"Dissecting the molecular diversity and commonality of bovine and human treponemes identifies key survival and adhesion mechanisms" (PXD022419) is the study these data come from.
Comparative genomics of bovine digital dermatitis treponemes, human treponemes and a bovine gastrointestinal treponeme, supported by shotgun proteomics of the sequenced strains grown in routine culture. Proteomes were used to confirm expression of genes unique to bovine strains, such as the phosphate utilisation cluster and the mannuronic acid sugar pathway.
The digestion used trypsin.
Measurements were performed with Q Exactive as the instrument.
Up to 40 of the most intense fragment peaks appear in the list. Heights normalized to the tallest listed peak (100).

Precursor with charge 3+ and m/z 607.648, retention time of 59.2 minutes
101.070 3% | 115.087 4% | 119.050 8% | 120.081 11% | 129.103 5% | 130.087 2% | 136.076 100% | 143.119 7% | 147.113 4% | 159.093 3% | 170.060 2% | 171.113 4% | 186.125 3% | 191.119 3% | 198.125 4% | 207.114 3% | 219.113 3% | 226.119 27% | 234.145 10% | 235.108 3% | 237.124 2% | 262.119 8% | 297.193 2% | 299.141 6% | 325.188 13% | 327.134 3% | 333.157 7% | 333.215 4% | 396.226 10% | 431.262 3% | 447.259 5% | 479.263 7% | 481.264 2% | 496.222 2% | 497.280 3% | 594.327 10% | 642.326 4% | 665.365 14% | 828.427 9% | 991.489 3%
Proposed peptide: VAPQVATYYYAFNVSK
Reliability: almost certain, 99%
Molecular formula: C87H125N19O24; Matched intensity: 87%; Backbone bonds with an ion: 10 of 15; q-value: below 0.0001; Source protein: Peptide ABC transporter substrate-binding protein (FUT82_11305, A0AAE6IUE4); Residues whose order the peaks leave open: V1-A2, P3-Q4, V5-Y8
Ion assignments: 147.113 is y1 | 234.145 is y2 | 333.215 is y3 | 447.259 is y4 | 594.327 is y5 | 665.365 is y6 | 828.427 is y7 | 991.489 is y8 | 171.113 is b2 | 396.226 is b4 | 129.103 is y1-18 | 130.087 is y1-17 | 143.119 is a2 | 191.119 is internal AF-28 | 198.125 is internal PQ-28 | 207.114 is internal YA-28 | 219.113 is internal AF | 226.119 is internal PQ | 235.108 is internal YA | 262.119 is internal FN | 299.141 is internal YY-28 | 325.188 is internal PQV | 327.134 is internal YY | 333.157 is internal AFN | 496.222 is internal YAFN | 101.070 is immonium Q | 120.081 is immonium F | 136.076 is immonium Y